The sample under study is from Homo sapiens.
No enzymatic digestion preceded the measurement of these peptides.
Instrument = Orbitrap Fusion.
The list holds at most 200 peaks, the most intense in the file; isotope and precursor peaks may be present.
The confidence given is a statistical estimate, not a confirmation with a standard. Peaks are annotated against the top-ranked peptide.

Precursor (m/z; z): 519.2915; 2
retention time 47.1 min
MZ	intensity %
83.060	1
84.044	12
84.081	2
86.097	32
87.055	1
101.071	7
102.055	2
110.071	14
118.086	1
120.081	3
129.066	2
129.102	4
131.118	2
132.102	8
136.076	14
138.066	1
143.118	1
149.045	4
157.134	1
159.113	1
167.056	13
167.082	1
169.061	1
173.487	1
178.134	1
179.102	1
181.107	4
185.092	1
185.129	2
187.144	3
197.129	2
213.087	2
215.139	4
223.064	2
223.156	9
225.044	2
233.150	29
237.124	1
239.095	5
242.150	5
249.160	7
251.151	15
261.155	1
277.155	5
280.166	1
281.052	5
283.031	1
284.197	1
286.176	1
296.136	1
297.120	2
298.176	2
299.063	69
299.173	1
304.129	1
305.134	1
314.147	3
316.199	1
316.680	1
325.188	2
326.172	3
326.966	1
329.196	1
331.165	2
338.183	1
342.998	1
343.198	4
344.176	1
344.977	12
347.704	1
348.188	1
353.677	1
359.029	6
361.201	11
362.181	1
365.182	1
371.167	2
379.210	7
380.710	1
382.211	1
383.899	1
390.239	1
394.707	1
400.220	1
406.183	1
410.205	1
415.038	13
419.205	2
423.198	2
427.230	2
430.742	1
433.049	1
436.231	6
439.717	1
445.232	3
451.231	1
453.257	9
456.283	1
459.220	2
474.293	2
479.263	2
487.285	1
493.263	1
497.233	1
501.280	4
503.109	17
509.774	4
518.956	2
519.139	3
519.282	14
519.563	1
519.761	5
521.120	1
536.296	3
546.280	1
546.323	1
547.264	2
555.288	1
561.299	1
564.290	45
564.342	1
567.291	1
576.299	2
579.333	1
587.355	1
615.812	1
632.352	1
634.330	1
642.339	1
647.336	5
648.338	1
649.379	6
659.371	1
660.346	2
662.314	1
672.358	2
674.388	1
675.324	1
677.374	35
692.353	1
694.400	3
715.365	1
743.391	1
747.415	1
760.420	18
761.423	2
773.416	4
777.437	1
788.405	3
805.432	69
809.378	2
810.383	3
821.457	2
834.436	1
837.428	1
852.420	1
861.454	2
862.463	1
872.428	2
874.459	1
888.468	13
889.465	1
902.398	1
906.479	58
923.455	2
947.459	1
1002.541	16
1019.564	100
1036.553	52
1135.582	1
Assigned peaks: 132.102 -> y1 +L, 233.150 -> y2 +T, 474.293 -> y4 +LQ, 659.371 -> y6 +GQ, 251.151 -> b2 +HL, 379.210 -> b3 +Q, 436.231 -> b4 +G, 564.290 -> b5 +Q, 677.374 -> b6 +L, 805.432 -> b7 +Q, 906.479 -> b8 +T, 215.139 -> y2-H2O, 343.198 -> y3-H2O, 456.283 -> y4-H2O, 361.201 -> b3-H2O, 362.181 -> b3-NH3, 419.205 -> b4-NH3, 546.280 -> b5-H2O, 547.264 -> b5-NH3, 660.346 -> b6-NH3, 788.405 -> b7-NH3, 394.707 -> b7-NH3++, 888.468 -> b8-H2O, 445.232 -> b8-NH3++, 223.156 -> a2, 536.296 -> a5, 649.379 -> a6, 777.437 -> a7, 242.150 -> internal LQ, 299.173 -> internal LQG, 314.147 -> internal QGQ, 427.230 -> internal LQGQ, 84.044 -> Q-NH3 immonium, 86.097 -> L/I immonium, 101.071 -> Q immonium, 110.071 -> H immonium, 889.465 -> b8-H2O iso1
Peptide call: HLQGQLQTL, 0.99
Modifications: none
Formula: C45H76N14O14
Explained intensity: 43%
Bonds covered: 7 of 8
Protein match: Nucleolar protein 9 (NOP9, Q86U38)
Organism: Homo sapiens
Observed mass: 1036.568 Da
Residues whose order the peaks leave open: H1-L2